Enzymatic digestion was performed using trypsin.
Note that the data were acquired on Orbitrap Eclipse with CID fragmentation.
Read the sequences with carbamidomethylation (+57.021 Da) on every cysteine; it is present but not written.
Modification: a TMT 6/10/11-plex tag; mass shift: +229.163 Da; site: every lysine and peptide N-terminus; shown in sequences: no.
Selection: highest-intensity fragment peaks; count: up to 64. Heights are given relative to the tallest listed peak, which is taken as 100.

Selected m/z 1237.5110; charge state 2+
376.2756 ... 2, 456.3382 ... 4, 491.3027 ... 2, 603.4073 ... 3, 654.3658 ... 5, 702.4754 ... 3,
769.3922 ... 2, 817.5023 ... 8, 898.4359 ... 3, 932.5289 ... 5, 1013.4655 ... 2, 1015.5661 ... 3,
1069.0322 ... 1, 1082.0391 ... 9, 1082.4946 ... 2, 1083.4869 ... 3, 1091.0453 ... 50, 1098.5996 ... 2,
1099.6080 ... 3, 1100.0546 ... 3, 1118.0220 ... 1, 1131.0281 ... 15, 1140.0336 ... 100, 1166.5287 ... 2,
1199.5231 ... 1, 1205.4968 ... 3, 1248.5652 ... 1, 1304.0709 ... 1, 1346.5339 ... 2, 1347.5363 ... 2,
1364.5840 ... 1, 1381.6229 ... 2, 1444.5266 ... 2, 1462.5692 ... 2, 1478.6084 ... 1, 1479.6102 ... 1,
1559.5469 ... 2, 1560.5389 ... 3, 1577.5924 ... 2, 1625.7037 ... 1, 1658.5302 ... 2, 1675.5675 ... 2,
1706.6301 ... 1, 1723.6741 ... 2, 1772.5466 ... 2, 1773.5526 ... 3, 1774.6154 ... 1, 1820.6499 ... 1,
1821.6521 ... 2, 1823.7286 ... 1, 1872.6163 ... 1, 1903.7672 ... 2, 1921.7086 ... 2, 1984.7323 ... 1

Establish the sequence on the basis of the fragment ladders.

For precursor m/z 1237.5110 and charge 2+: neutral mass 2473.007 Da.

From a start of water plus a proton (19.018), the y ions read from the C-terminal end:
y1 376.2756: +357.2578 = K(+229.16)
y2 491.3027: +115.0271 = D
y3 654.3658: +163.0631 = Y
y4 769.3922: +115.0264 = D
y5 898.4359: +129.0437 = E
y6 1013.4655: +115.0296 = D
y? 1772.5466: +759.0811 = a gap that this step does not resolve
Intact peptide (MH+) less the final y ion: 701.47 = a gap that this step does not resolve

b ladder, read from the N-terminal end, beginning with a proton (1.007):
b2 456.3382: +455.3309 = a gap consistent with L/I + L/I, after taking off the terminal +229.16
b3 603.4073: +147.0691 = F
b4 702.4754: +99.0681 = V
b5 817.5023: +115.0269 = D
b6 932.5289: +115.0266 = D
b? 1820.6499: +888.1210 = a gap that this step does not resolve
From the end of the b ladder to the whole peptide (MH+, less water): 635.35 = a gap that this step does not resolve

Between the cleavages of b 932.5289 and y 1013.4655, by the precursor mass: 529.03 = a gap that this step does not resolve

Together the steps give {455.3309}FVDD{529.03}DEDYDK, with each open stretch written as its mass.

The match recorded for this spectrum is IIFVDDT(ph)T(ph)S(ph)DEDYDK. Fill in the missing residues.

- (tmt)-II: calculated 455.331, observed 455.3309
- T(ph)T(ph)S(ph): calculated 529.026, observed 529.03
The peptide's calculated mass is 2473.003 Da.

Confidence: 0.99
Fragment annotation: y1 = 376.2756; b2 = 456.3382; y2 = 491.3027; b3 = 603.4073; y3 = 654.3658; b4 = 702.4754; y4 = 769.3922; b5 = 817.5023; y5 = 898.4359; b6 = 932.5289; y6 = 1013.4655; b7-H3PO4 = 1015.5661; b10-H3PO4 = 1478.6084; b10-H3PO4 isotope = 1479.6102; y10-H3PO4 = 1559.5469; y10-H3PO4 isotope = 1560.5389; y11 = 1772.5466; y11 isotope = 1773.5526; b12 = 1820.6499; b12 isotope = 1821.6521